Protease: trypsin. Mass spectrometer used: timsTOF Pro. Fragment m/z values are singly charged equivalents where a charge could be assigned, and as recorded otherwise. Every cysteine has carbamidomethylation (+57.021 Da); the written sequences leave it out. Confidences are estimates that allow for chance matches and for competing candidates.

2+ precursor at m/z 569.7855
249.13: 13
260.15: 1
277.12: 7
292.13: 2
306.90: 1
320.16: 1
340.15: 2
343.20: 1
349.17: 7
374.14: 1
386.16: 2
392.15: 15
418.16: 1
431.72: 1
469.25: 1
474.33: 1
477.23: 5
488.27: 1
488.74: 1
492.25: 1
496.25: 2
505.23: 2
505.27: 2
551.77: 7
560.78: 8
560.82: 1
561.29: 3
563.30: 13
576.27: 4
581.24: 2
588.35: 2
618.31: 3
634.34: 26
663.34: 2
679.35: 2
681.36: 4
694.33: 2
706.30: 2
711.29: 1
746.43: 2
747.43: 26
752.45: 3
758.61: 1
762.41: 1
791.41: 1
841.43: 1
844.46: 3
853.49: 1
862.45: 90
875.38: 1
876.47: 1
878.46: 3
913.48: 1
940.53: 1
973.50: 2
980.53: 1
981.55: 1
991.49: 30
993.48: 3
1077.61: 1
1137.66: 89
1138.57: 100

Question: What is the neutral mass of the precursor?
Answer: 1137.556 Da, i.e. (m/z − 1.00728) × 2.

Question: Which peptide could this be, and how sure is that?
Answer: FEDLAK[+86.0368]SDK
Confidence: 90%

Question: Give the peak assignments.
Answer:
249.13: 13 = a2
260.15: 1 = ?
277.12: 7 = b2
292.13: 2 = ?
306.90: 1 = ?
320.16: 1 = ?
340.15: 2 = ?
343.20: 1 = ?
349.17: 7 = y3
374.14: 1 = b3-H2O
386.16: 2 = ?
392.15: 15 = b3
418.16: 1 = ?
431.72: 1 = ?
469.25: 1 = ?
474.33: 1 = ?
477.23: 5 = a4
488.27: 1 = ?
488.74: 1 = ?
492.25: 1 = ?
496.25: 2 = y8++
505.23: 2 = b4
505.27: 2 = ?
551.77: 7 = ?
560.78: 8 = precursor-H2O++
560.82: 1 = ?
561.29: 3 = ?
563.30: 13 = y4
576.27: 4 = b5
581.24: 2 = ?
588.35: 2 = ?
618.31: 3 = ?
634.34: 26 = y5
663.34: 2 = ?
679.35: 2 = ?
681.36: 4 = ?
694.33: 2 = ?
706.30: 2 = ?
711.29: 1 = ?
746.43: 2 = ?
747.43: 26 = y6
752.45: 3 = ?
758.61: 1 = ?
762.41: 1 = ?
791.41: 1 = ?
841.43: 1 = ?
844.46: 3 = ?
853.49: 1 = ?
862.45: 90 = y7
875.38: 1 = ?
876.47: 1 = ?
878.46: 3 = ?
913.48: 1 = ?
940.53: 1 = ?
973.50: 2 = ?
980.53: 1 = ?
981.55: 1 = ?
991.49: 30 = y8
993.48: 3 = ?
1077.61: 1 = ?
1137.66: 89 = ?
1138.57: 100 = precursor

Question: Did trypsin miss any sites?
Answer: It has none.

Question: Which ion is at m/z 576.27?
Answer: m/z 576.27 is identified as b5, representing the first 5 residues (FEDLA), charge 1+.

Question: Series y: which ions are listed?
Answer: y3, y4, y5, y6, y7 and y8.

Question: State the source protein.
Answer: High mobility group protein B2 (Hmgb2, P30681), residues 60 to 68.